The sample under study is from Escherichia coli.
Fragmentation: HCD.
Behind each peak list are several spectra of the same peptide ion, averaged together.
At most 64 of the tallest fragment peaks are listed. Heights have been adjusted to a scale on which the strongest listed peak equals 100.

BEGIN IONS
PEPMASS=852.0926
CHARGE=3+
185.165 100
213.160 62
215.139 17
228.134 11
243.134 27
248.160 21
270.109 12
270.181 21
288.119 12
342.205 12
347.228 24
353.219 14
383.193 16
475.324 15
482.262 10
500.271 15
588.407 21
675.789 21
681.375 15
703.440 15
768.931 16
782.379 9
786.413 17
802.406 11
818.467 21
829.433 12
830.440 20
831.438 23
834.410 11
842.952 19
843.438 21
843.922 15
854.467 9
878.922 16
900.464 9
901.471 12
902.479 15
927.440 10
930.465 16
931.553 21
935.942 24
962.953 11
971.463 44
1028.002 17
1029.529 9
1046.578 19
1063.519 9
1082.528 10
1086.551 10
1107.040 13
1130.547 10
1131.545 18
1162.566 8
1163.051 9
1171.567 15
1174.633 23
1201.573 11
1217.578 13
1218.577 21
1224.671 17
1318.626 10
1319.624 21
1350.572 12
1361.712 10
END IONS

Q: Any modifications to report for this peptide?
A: Yes. Mods: oxidation on H11.

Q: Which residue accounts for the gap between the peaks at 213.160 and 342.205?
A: The interval measures 129.045 and matches glutamate (E), residue mass 129.043.

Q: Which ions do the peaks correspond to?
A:
y2+ 248.160
y3+ 347.228
y4+ 475.324
y5+ 588.407
y6+ 703.440
y7+ 818.467
y8+ 931.553
y9+ 1046.578
y11+ 1174.633
y16++ 878.922
y17++ 935.942
y18++ 971.463
y19++ 1028.002
y20++ 1063.519
y21++ 1107.040
y22++ 1171.567
b2+ 213.160
b3+ 342.205
b5+ 500.271
y17-NH3++ 927.440
y18-NH3++ 962.953
y22-H2O++ 1162.566
y22-NH3++ 1163.051
b5-H2O+ 482.262
a2+ 185.165
int(LE-CO) 215.139
int(LE) 243.134
int(ESA-H2O) 270.109
int(ESA) 288.119

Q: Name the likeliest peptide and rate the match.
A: VLESAIANAEH[Oxidation]NDGADIDDLKVTK
Confidence: 0.99
Could also be: -

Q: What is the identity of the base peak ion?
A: The ion observed at m/z 185.165 is a2+. It represents the first 2 residues (VL), charge 1+, minus CO.

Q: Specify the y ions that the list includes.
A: y2, y3, y4, y5, y6, y7, y8, y9, y11, y16, y17, y18, y19, y20, y21 and y22.

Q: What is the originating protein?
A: Large ribosomal subunit protein uL22 (rplV, P61175), residues 50 to 73.